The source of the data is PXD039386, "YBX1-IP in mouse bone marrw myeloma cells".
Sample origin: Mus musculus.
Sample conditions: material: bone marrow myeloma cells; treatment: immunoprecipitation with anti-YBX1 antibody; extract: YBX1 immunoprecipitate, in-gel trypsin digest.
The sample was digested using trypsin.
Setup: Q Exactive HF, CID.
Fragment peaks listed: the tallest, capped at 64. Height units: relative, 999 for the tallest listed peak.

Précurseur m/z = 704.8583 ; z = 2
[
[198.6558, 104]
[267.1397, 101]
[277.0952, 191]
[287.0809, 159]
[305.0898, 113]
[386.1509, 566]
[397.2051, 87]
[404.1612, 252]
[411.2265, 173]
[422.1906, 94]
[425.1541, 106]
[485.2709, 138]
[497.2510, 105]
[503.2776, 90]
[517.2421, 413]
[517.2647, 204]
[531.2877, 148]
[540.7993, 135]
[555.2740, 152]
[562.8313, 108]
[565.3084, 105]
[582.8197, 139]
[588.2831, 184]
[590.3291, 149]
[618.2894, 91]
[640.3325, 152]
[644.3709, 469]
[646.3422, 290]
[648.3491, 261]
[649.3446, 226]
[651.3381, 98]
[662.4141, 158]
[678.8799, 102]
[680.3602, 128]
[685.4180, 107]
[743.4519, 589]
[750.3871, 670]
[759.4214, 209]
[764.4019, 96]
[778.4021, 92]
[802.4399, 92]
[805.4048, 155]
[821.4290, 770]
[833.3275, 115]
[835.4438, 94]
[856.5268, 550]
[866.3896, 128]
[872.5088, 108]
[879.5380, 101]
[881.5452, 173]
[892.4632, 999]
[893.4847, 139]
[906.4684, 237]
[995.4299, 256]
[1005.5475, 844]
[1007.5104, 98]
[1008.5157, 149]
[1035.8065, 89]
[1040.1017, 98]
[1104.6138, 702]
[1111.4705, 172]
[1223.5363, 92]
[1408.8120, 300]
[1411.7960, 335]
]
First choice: [+57.0215]-C[+57.0215]SVLAAANSVFGR
Certainty: 0.70
Precursor neutral mass: 1407.702 Da
Peak identities:
[
[198.6558, 104] ?
[267.1397, 101] ?
[277.0952, 191] a2+
[287.0809, 159] b2-H2O+
[305.0898, 113] b2+
[386.1509, 566] b3-H2O+
[397.2051, 87] ?
[404.1612, 252] b3+
[411.2265, 173] ?
[422.1906, 94] ?
[425.1541, 106] ?
[485.2709, 138] ?
[497.2510, 105] ?
[503.2776, 90] y10++
[517.2421, 413] b4+
[517.2647, 204] ?
[531.2877, 148] ?
[540.7993, 135] ?
[555.2740, 152] ?
[562.8313, 108] ?
[565.3084, 105] y5+
[582.8197, 139] ?
[588.2831, 184] b5+
[590.3291, 149] ?
[618.2894, 91] ?
[640.3325, 152] ?
[644.3709, 469] ?
[646.3422, 290] ?
[648.3491, 261] ?
[649.3446, 226] ?
[651.3381, 98] ?
[662.4141, 158] ?
[678.8799, 102] ?
[680.3602, 128] ?
[685.4180, 107] ?
[743.4519, 589] ?
[750.3871, 670] y7+
[759.4214, 209] ?
[764.4019, 96] ?
[778.4021, 92] ?
[802.4399, 92] ?
[805.4048, 155] ?
[821.4290, 770] y8+
[833.3275, 115] ?
[835.4438, 94] ?
[856.5268, 550] ?
[866.3896, 128] ?
[872.5088, 108] ?
[879.5380, 101] ?
[881.5452, 173] ?
[892.4632, 999] y9+
[893.4847, 139] ?
[906.4684, 237] ?
[995.4299, 256] ?
[1005.5475, 844] y10+
[1007.5104, 98] ?
[1008.5157, 149] ?
[1035.8065, 89] ?
[1040.1017, 98] ?
[1104.6138, 702] y11+
[1111.4705, 172] ?
[1223.5363, 92] ?
[1408.8120, 300] ?
[1411.7960, 335] ?
]